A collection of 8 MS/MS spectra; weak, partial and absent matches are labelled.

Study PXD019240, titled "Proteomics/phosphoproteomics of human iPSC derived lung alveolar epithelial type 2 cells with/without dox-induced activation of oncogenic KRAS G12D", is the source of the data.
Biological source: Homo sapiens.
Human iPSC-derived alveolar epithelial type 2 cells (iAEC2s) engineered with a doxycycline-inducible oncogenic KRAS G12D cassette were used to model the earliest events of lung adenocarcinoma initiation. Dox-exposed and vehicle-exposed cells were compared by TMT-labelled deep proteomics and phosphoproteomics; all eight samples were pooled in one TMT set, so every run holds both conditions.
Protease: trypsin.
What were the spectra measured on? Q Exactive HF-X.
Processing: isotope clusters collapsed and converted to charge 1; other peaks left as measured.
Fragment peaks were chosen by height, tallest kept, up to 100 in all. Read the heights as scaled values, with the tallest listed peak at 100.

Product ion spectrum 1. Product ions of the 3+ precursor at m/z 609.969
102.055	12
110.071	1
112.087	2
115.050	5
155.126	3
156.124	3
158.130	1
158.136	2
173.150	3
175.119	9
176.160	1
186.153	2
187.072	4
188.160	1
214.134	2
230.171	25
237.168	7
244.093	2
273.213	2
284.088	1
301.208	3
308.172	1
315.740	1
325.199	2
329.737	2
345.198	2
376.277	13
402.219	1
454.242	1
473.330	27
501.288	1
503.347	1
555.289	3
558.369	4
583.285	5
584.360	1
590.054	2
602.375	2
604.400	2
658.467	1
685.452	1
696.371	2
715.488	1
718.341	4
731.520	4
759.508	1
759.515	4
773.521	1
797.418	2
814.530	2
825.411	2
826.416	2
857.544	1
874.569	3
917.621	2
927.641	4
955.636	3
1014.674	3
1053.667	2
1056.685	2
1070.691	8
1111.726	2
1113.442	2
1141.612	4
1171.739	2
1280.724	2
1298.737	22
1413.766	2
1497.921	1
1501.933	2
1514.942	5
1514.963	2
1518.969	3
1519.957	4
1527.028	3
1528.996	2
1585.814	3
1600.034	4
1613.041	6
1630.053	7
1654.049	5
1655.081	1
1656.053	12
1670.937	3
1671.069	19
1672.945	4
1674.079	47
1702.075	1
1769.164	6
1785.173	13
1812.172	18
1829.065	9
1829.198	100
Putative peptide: GGEGDDPAREELEPK[+229.1629]
Conf.: 0.75
Not ruled out: another sequence or form (0.25)
Annotated peaks: 102.055 [imm. E], 112.087 [imm. R-NH3], 115.050 [b2], 230.171 [tag ion], 237.168 [y2^2], 244.093 [b3], 376.277 [y1], 473.330 [y2], 584.360 [y3-H2O], 602.375 [y3], 1113.442 [b11]

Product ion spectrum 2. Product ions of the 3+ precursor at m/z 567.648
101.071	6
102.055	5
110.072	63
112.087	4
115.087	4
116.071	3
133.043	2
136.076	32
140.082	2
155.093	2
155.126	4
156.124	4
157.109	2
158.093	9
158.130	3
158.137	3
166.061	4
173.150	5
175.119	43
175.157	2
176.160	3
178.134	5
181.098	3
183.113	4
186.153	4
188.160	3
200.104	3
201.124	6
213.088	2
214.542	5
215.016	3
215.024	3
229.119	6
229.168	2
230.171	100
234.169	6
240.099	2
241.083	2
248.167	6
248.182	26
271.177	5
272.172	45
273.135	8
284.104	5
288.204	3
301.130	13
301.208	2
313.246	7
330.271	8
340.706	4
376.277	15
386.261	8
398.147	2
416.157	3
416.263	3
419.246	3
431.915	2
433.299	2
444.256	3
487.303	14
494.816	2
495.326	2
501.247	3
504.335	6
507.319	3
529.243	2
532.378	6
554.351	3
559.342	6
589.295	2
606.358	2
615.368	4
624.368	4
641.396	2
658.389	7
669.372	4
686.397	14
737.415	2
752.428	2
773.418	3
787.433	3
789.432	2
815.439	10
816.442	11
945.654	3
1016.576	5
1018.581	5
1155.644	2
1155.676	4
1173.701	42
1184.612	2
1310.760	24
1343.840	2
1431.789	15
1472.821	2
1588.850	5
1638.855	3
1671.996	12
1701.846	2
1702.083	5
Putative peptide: LDYHK[+229.1629]EQAAQLR
Conf.: 0.99
Not ruled out: none close
PTMs: a TMT 6/10/11-plex tag on K5
Monoisotopic mass: 1699.9209 Da
Bond coverage: 8 of 11
Annotated peaks: 101.071 [imm. Q], 102.055 [imm. E], 110.072 [imm. H], 112.087 [imm. R-NH3], 136.076 [imm. Y], 157.109 [y1-H2O], 158.093 [y1-NH3], 175.119 [y1], 201.124 [a2], 229.119 [b2], 230.171 [tag ion], 271.177 [y2-NH3], 288.204 [y2], 416.157 [internal-DYH], 416.263 [y3], 487.303 [y4], 501.247 [a4], 529.243 [b4], 606.358 [internal-HK[+229.1629]E-H2O], 615.368 [internal-K[+229.1629]EQ], 624.368 [internal-HK[+229.1629]E], 658.389 [internal-YHK[+229.1629]], 669.372 [y6-NH3], 686.397 [y6], 752.428 [internal-HK[+229.1629]EQ], 773.418 [internal-DYHK[+229.1629]], 787.433 [internal-YHK[+229.1629]E], 815.439 [y7], 1155.676 [y8-NH3], 1472.821 [y10]

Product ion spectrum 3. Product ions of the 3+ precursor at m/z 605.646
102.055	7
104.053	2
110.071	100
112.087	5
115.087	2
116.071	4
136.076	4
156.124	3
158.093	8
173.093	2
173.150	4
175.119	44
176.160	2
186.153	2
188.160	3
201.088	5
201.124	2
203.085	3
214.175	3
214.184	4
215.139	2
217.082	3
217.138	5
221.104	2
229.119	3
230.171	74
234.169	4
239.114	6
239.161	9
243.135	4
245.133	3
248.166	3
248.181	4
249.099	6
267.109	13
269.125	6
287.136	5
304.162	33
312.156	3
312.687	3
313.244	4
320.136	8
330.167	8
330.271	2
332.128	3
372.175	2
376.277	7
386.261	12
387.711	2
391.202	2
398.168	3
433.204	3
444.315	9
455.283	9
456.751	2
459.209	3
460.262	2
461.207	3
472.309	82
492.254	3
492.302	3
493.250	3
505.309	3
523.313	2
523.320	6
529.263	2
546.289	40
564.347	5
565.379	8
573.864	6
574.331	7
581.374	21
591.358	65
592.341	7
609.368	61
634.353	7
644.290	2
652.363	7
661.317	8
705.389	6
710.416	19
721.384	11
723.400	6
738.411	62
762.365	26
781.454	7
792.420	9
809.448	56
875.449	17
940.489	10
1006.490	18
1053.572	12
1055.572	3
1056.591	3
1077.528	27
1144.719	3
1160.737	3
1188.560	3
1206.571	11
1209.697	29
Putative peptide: NK[+229.1629]HEAMITDLEER
Conf.: 0.99
Not ruled out: none close
PTMs: a TMT 6/10/11-plex tag on K2
Monoisotopic mass: 1813.9195 Da
Bond coverage: 11 of 12
Annotated peaks: 102.055 [imm. E], 104.053 [imm. M], 110.071 [imm. H], 112.087 [imm. R-NH3], 158.093 [y1-NH3], 173.093 [internal-EA-CO], 175.119 [y1], 201.088 [internal-EA], 201.124 [internal-DL-CO], 203.085 [internal-AM], 215.139 [internal-IT], 217.082 [internal-TD], 217.138 [internal-MI-CO], 229.119 [internal-DL], 230.171 [tag ion], 239.114 [internal-HE-CO], 243.135 [internal-LE], 245.133 [internal-MI], 249.099 [internal-HE-H2O], 267.109 [internal-HE], 287.136 [y2-NH3], 304.162 [y2], 312.156 [internal-ITD-H2O], 330.167 [internal-ITD], 332.128 [internal-EAM], 372.175 [internal-LEE], 433.204 [y3], 444.315 [a2], 455.283 [b2-NH3], 459.209 [internal-TDLE], 461.207 [internal-MITD], 472.309 [b2], 529.263 [y4-NH3], 546.289 [y4], 581.374 [a3], 591.358 [b3-H2O], 592.341 [b3-NH3], 609.368 [b3], 644.290 [y5-NH3], 661.317 [y5], 710.416 [a4], 721.384 [b4-NH3], 738.411 [b4], 762.365 [y6], 781.454 [a5], 792.420 [b5-NH3], 809.448 [b5], 875.449 [y7], 940.489 [b6], 1006.490 [y8], 1053.572 [b7], 1077.528 [y9], 1188.560 [y10-H2O], 1206.571 [y10]

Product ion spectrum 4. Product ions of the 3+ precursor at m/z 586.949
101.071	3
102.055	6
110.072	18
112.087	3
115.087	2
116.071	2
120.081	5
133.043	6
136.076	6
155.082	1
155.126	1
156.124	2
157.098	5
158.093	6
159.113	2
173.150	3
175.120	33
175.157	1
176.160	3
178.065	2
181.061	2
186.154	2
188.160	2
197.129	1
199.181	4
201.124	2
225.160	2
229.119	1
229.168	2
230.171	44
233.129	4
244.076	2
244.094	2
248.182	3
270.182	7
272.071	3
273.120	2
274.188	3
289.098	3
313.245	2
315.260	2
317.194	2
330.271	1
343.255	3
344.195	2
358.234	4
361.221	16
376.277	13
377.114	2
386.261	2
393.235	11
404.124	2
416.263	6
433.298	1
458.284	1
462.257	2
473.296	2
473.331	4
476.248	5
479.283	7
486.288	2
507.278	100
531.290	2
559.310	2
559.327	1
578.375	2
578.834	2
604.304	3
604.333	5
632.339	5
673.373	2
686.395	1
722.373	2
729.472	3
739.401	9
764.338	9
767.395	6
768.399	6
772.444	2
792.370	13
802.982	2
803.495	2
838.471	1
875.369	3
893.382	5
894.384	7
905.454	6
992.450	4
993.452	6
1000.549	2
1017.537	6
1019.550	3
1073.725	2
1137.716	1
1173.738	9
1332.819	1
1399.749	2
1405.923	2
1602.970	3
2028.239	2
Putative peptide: [+229.1629]-YNPYVEC[+57.0215]QDSVR
Conf.: 0.99
Not ruled out: none close
PTMs: a TMT 6/10/11-plex tag on the N-terminus and carbamidomethylation on C7
Monoisotopic mass: 1757.8246 Da
Bond coverage: 11 of 11
Annotated peaks: 101.071 [imm. Q], 102.055 [imm. E], 112.087 [imm. R-NH3], 133.043 [imm. C(cam)], 136.076 [imm. Y], 158.093 [y1-NH3], 175.120 [y1], 201.124 [internal-VE-CO], 229.119 [internal-VE], 230.171 [tag ion], 244.094 [internal-QD], 274.188 [y2], 289.098 [internal-C[+57.0215]Q], 344.195 [y3-NH3], 361.221 [y3], 393.235 [b1], 404.124 [internal-C[+57.0215]QD], 476.248 [y4], 479.283 [a2], 507.278 [b2], 604.304 [y5], 604.333 [b3], 739.401 [a4], 764.338 [y6], 767.395 [b4], 875.369 [y7-H2O], 893.382 [y7], 992.450 [y8]

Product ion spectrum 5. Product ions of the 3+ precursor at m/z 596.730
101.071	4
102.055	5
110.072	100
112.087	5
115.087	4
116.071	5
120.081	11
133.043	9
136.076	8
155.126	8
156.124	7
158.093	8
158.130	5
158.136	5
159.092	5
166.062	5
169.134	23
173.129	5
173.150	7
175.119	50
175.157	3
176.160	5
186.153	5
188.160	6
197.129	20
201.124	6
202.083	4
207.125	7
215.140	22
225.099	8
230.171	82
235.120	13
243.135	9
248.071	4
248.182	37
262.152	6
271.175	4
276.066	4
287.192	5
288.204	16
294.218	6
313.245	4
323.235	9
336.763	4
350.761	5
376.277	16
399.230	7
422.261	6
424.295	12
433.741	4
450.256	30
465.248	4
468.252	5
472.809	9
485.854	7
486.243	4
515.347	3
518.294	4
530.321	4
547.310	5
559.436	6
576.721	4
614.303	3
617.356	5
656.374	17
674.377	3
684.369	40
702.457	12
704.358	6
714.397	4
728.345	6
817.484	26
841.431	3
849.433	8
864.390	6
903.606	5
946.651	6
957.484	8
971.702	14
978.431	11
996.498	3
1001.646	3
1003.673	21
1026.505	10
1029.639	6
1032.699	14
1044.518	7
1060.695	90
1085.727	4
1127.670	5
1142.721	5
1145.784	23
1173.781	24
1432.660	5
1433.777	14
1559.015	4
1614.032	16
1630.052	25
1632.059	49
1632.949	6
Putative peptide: [+229.1629]-K[+229.1629]DDLVLLK[+229.1629]R isolated at M+1
Conf.: 0.70
Not ruled out: another sequence or form (0.30)
Annotated peaks: 112.087 [imm. R-NH3], 158.093 [y1-NH3], 175.119 [y1], 230.171 [tag ion], 294.218 [b1^2], 323.235 [y3^2], 485.854 [y6^2], 515.347 [y2-NH3], 559.436 [a1], 702.457 [b2], 817.484 [b3], 1001.646 [a5], 1029.639 [b5], 1085.727 [y7], 1142.721 [b6]

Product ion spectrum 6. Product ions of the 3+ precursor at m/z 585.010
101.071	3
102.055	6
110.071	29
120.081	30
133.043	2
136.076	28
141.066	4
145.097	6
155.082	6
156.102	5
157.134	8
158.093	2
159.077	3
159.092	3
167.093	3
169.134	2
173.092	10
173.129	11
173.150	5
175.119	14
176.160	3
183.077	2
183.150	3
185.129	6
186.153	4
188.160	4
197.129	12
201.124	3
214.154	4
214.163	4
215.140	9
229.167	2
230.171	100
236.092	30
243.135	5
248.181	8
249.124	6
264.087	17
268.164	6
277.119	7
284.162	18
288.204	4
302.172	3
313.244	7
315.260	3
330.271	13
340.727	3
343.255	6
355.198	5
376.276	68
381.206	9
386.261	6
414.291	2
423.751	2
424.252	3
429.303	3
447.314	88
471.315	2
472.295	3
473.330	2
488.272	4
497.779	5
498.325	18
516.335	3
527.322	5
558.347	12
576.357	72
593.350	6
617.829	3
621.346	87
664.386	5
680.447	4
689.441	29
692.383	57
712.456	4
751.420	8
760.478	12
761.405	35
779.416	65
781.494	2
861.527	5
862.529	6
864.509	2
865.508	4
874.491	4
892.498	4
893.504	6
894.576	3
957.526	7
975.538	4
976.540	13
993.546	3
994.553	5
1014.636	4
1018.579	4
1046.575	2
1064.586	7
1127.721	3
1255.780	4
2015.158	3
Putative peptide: [+229.1629]-YK[+100.0160]ASITALEAK[+229.1629]
Conf.: 0.90
Not ruled out: none close
PTMs: a TMT 6/10/11-plex tag on the N-terminus, succinylation on K2 and a TMT 6/10/11-plex tag on K11
Monoisotopic mass: 1752.0075 Da
Bond coverage: 9 of 10
Annotated peaks: 102.055 [imm. E], 136.076 [imm. Y], 141.066 [internal-AS-H2O], 145.097 [internal-TA-CO], 155.082 [internal-TA-H2O], 157.134 [internal-AL-CO], 159.077 [internal-AS], 173.092 [internal-TA], 173.129 [internal-SI-CO], 185.129 [internal-AL], 197.129 [internal-IT-H2O], 201.124 [internal-SI], 215.140 [internal-IT], 230.171 [tag ion], 243.135 [internal-LE], 302.172 [b2-H2O^2], 376.276 [y1], 381.206 [b4-H2O^2], 429.303 [y2-H2O], 447.314 [y2], 488.272 [b6-H2O^2], 558.347 [y3-H2O], 576.357 [y3], 593.350 [a2], 621.346 [b2], 664.386 [a3], 689.441 [y4], 692.383 [b3], 751.420 [a4], 760.478 [y5], 761.405 [b4-H2O], 779.416 [b4], 861.527 [y6], 864.509 [a5], 874.491 [b5-H2O], 892.498 [b5], 975.538 [b6-H2O], 993.546 [b6], 1046.575 [b7-H2O], 1064.586 [b7]

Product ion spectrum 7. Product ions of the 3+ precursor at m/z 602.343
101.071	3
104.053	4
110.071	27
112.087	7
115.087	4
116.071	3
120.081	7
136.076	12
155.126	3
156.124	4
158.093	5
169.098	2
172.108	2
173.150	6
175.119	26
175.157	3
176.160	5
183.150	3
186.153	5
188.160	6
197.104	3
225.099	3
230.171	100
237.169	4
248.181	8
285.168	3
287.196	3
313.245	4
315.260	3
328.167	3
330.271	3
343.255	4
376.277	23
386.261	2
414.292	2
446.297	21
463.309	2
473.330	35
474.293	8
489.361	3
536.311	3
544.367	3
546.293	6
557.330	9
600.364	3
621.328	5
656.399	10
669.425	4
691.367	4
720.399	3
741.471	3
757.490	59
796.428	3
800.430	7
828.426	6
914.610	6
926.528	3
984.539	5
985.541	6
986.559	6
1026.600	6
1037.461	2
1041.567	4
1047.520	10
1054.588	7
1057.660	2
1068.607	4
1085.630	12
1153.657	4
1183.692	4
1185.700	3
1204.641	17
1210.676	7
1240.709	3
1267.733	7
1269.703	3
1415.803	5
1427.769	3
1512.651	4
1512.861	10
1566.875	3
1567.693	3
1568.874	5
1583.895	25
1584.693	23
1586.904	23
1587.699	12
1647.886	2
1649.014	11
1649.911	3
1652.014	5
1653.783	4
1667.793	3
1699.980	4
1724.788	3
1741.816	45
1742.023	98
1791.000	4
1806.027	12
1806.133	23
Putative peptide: [+229.1629]-PFM[+15.9949]VVNDAGRPK[+229.1629]
Conf.: 0.99
Not ruled out: none close
PTMs: a TMT 6/10/11-plex tag on the N-terminus, oxidation on M3 and a TMT 6/10/11-plex tag on K12
Monoisotopic mass: 1804.0071 Da
Bond coverage: 7 of 11
Annotated peaks: 104.053 [imm. M], 112.087 [imm. R-NH3], 120.081 [imm. F], 230.171 [tag ion], 237.169 [y2^2], 285.168 [internal-AGR], 376.277 [y1], 446.297 [a2], 473.330 [y2], 474.293 [b2], 557.330 [b3-CH4SO], 621.328 [b3], 656.399 [b4-CH4SO], 669.425 [y4-NH3], 720.399 [b4], 757.490 [y5], 984.539 [b7-CH4SO], 986.559 [y7], 1068.607 [y8-NH3], 1085.630 [y8], 1267.733 [y10-CH4SO]

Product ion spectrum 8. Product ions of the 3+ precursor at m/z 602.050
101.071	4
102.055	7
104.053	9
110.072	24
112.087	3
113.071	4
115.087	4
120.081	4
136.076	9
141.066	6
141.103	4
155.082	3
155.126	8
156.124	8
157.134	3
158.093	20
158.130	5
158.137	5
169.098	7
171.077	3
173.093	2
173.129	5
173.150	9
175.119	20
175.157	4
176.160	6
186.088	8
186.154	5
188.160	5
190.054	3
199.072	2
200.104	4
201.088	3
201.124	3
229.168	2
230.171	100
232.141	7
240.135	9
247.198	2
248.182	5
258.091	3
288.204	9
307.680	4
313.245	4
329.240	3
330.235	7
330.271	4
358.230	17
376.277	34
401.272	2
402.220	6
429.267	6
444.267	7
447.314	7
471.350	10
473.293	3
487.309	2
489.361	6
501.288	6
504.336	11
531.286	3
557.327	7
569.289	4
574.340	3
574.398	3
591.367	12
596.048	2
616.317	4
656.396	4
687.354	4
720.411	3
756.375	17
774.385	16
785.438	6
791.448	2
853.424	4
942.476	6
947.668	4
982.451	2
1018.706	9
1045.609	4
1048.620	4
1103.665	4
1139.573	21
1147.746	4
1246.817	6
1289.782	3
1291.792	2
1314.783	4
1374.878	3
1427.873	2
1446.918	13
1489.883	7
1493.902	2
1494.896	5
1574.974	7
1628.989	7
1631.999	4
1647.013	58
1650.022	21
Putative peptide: [+229.1629]-QAQVEATK[+229.1629]LK[+229.1629] isolated at M+1
Conf.: 0.99
Not ruled out: none close
PTMs: a TMT 6/10/11-plex tag on the N-terminus, a TMT 6/10/11-plex tag on K8 and a TMT 6/10/11-plex tag on K10
Monoisotopic mass: 1802.1234 Da
Bond coverage: 8 of 9
Annotated peaks: 101.071 [imm. Q], 102.055 [imm. E], 230.171 [tag ion], 330.235 [a1], 358.230 [b1], 376.277 [y1], 401.272 [a2], 429.267 [b2], 471.350 [y2-H2O], 489.361 [y2], 557.327 [b3], 656.396 [b4], 785.438 [b5], 947.668 [y4], 1018.706 [y5], 1147.746 [y6], 1246.817 [y7], 1314.783 [b8], 1374.878 [y8], 1427.873 [b9]